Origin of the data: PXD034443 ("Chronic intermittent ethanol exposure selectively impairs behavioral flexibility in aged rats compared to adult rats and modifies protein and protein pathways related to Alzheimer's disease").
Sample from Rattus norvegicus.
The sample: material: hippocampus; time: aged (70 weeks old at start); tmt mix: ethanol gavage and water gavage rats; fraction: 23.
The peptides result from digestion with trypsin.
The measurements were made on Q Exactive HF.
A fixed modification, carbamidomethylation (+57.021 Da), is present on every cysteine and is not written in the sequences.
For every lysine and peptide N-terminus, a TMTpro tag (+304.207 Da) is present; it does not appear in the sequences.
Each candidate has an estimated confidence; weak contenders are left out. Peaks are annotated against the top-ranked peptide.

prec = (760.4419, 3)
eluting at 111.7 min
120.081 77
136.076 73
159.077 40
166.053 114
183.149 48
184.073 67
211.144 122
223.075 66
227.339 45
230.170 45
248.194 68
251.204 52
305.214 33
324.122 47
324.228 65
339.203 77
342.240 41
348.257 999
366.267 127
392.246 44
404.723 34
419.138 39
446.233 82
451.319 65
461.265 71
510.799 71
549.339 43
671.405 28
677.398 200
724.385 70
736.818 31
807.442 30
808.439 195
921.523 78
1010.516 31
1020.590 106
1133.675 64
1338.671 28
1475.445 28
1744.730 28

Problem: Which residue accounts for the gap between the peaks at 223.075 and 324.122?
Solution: Spacing 101.047 -> threonine (T), residue mass 101.048.

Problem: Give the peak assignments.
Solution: y1 166.053; y2 223.075; y3 324.122; b2 549.339; b3 677.398; b4 808.439; b5 921.523; b6 1020.590; b7 1133.675; y2-CH4SO 159.077; internal LPL 324.228; intact tag 305.214

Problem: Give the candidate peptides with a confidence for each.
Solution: MLQMLVLPLIISSLVTGM[+15.9949] (confidence 99%)

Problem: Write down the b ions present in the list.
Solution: b2, b3, b4, b5, b6 and b7.

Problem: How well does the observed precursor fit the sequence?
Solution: Error 0.0 ppm vs. calculated m/z 760.4419.

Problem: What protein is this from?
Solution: Excitatory amino acid transporter 1 (Slc1a3, P24942), residues 91 to 108.